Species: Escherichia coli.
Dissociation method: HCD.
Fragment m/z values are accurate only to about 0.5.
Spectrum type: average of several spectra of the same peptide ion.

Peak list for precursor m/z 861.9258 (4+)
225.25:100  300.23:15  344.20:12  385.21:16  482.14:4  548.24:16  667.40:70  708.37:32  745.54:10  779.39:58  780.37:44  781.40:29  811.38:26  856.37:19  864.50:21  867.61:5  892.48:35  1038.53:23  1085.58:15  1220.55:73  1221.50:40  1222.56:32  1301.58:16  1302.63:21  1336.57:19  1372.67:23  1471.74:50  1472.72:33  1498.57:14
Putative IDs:
1. IVPAATPETLQEIADQLGVYDPC[Carbamidomethyl]AIAC[Carbamidomethyl]EPFR - uncertain
Fragment matches: 482.14 is y8++; 548.24 is y4; 708.37 is y5; 779.39 is y6 or b8; 892.48 is y7; 1220.55 is y10; 1221.50 is y10 isotope; 1498.57 is y12